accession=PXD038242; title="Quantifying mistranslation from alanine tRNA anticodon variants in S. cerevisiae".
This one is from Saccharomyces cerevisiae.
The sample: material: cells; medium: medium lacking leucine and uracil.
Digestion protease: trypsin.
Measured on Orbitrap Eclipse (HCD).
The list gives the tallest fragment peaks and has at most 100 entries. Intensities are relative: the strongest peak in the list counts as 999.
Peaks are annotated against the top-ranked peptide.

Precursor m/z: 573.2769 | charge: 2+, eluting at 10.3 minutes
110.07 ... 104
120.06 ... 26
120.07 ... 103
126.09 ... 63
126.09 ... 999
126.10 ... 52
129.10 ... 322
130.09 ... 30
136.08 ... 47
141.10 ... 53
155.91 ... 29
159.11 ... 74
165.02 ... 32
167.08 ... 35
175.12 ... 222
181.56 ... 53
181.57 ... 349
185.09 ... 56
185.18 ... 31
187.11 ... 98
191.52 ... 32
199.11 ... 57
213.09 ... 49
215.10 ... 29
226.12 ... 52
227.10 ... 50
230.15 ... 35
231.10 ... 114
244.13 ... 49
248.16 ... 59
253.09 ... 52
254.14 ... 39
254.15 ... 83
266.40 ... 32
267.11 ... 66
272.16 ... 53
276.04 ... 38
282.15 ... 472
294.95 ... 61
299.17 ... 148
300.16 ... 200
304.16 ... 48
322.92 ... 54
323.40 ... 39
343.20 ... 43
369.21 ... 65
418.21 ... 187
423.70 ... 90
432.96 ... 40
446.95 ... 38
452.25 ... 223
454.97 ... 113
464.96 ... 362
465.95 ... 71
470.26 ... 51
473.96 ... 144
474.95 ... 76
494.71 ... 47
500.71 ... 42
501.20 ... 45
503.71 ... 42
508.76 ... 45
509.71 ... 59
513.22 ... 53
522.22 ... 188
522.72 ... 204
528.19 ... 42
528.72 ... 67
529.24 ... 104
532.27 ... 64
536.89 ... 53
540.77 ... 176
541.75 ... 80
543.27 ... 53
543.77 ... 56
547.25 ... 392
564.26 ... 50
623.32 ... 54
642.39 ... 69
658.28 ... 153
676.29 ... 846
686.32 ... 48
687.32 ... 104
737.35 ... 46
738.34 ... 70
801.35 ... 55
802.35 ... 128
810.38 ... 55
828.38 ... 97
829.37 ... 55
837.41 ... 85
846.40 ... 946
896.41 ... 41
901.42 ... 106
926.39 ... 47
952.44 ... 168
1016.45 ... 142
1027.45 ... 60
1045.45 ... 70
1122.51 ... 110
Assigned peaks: 175.12 y1 +R; 304.16 y2 +E; 418.21 y3 +N; 547.25 y4 +E; 676.29 y5 +E; 846.40 y6 +K(+42.01); 423.70 y6^2; 508.76 y7^2 +K(+42.01); 300.16 b2 +EK(+42.01); 470.26 b3 +K(+42.01); 529.24 y4-18; 658.28 y5-18; 828.38 y6-18; 829.37 y6-17; 282.15 b2-18; 452.25 b3-18; 272.16 a2; 126.09 Imm-K(ac)-17
Top candidate: EK(+42.01)K(+42.01)EENER
Probability correct: 90%
PTMs: acetylation on K2 and acetylation on K3 | Molecular formula: C46H76N14O20 | Monoisotopic mass: 1144.5360 Da | Intensity explained: 45% | Source protein: rRNA-processing protein CGR1 (CGR1, P53188) | Taxon: Saccharomyces cerevisiae | Order not shown by the fragments: none